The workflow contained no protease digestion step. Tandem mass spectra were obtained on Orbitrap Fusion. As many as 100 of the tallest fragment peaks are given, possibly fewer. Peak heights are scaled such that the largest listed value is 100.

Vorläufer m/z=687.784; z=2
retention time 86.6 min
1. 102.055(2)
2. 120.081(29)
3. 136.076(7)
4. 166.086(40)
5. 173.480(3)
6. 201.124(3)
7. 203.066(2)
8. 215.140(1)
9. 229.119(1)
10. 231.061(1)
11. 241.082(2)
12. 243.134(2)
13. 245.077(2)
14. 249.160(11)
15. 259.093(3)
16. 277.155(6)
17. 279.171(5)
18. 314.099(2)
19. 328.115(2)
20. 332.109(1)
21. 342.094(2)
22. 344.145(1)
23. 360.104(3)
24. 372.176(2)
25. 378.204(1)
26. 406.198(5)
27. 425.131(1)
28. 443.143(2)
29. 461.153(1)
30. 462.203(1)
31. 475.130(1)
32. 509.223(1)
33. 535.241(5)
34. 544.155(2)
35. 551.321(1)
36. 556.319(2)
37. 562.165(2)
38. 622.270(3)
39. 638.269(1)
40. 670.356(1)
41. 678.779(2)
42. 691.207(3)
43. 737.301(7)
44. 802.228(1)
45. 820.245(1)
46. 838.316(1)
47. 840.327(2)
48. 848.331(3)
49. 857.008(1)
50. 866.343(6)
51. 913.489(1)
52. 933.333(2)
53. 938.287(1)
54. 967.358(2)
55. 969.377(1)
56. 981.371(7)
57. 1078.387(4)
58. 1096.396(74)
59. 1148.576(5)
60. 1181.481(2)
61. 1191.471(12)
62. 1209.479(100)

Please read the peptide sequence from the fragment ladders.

Neutral precursor mass: 1373.553 Da, from m/z 687.784 at charge 2+.

We read the y series from the C-terminus, starting from water plus a proton (19.018):
y1 166.086: +147.068 = F
y2 279.171: +113.085 = L/I
y4 509.223: +230.052 = perhaps D + D
y5 638.269: +129.046 = E
y7 840.327: +202.058 = a gap that fits A + M, or C + V, or D + S (order open)
y8 969.377: +129.050 = E
From the last y ion to the whole peptide (MH+): 405.18 = an unassigned stretch

Series: b; read from: N-terminus; start: a proton (1.007):
b2 277.155: +276.148 = a gap that fits L/I + Y (order open)
b3 406.198: +129.043 = E
b4 535.241: +129.043 = E
b5 622.270: +87.029 = S
b6 737.301: +115.031 = D
b7 866.343: +129.042 = E
b8 981.371: +115.028 = D
b9 1096.396: +115.025 = D
b10 1209.479: +113.083 = L/I
MH+ less water exceeds the last b ion by 147.07, corresponding to F

The steps fix (276.148 Da)EESDEDDLF, where a mass stands for residues that they leave open. Read L as L or I.

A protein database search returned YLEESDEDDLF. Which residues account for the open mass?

276.148: YL, 276.147 by calculation
The peptide's calculated mass is 1373.551 Da.

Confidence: almost certain, 99%
Fragment ions: [(102.055, "immonium E"), (120.081, "immonium F"), (136.076, "immonium Y"), (166.086, "y1"), (201.124, "internal-DL-CO"), (203.066, "internal-SD"), (215.140, "internal-LE-CO"), (229.119, "internal-DL"), (231.061, "internal-DD"), (241.082, "internal-EE-H2O"), (243.134, "internal-LE"), (245.077, "internal-DE"), (249.160, "a2"), (259.093, "internal-EE"), (277.155, "b2"), (279.171, "y2"), (314.099, "internal-ESD-H2O"), (332.109, "internal-ESD"), (342.094, "internal-DED-H2O"), (344.145, "internal-DDL"), (360.104, "internal-DED"), (372.176, "internal-LEE"), (378.204, "a3"), (406.198, "b3"), (461.153, "internal-EESD"), (475.130, "internal-DEDD"), (509.223, "y4"), (535.241, "b4"), (622.270, "b5"), (638.269, "y5"), (678.779, "precursor-H2O++"), (737.301, "b6"), (840.327, "y7"), (848.331, "b7-H2O"), (866.343, "b7"), (969.377, "y8"), (981.371, "b8"), (1078.387, "b9-H2O"), (1096.396, "b9"), (1181.481, "a10"), (1191.471, "b10-H2O"), (1209.479, "b10")]